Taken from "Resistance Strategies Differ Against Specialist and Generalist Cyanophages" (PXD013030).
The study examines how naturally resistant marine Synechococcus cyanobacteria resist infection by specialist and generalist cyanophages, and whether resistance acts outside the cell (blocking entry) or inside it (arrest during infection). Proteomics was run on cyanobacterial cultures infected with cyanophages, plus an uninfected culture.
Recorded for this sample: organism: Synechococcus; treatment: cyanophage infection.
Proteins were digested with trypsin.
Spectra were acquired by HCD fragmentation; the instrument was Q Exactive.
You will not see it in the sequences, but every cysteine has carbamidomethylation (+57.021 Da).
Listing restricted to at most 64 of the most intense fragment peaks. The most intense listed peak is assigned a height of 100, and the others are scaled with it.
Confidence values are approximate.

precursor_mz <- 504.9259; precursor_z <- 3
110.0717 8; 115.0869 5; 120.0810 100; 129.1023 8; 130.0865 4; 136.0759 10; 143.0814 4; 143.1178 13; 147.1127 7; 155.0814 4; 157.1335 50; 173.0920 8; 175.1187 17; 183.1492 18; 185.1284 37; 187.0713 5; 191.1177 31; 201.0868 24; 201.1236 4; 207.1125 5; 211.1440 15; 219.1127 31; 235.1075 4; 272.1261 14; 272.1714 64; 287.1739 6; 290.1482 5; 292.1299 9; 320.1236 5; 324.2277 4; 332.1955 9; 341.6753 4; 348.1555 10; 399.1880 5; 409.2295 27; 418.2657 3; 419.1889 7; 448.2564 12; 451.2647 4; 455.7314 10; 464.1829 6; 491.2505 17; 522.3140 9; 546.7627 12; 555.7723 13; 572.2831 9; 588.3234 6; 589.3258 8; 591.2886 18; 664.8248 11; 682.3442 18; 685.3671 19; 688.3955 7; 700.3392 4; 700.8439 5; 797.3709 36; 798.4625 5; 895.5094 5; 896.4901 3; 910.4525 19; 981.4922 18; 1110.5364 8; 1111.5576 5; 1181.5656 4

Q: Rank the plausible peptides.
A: LAFAEALDCLHPR
Chance of being right: 99%

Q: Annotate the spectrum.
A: y(1) (175.1187), y(2) (272.1714), y(3) (409.2295), y(4) (522.3140), y(5) (682.3442), y(5)++ (341.6753), y(6) (797.3709), y(6)++ (399.1880), y(7) (910.4525), y(7)++ (455.7314), y(8) (981.4922), y(8)++ (491.2505), y(9) (1110.5364), y(9)++ (555.7723), y(10) (1181.5656), y(10)++ (591.2886), y(11)++ (664.8248), y(12)++ (700.3392), b(2) (185.1284), b(3) (332.1955), y(9)-H2O++ (546.7627), a(2) (157.1335), AE-CO internal (173.0920), AF-CO internal (191.1177), AE internal (201.0868), AF internal (219.1127), AEA internal (272.1261), AFA internal (290.1482), FAE internal (348.1555), AFAE internal (419.1889), immonium H (110.0717), immonium F (120.0810), y(12)++ isotope (700.8439)

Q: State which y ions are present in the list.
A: y1, y2, y3, y4, y5, y6, y7, y8, y9, y10, y11 and y12.

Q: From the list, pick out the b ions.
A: b2 and b3.

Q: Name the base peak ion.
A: The signal at m/z 120.0810 corresponds to immonium F, namely the immonium ion of phenylalanine.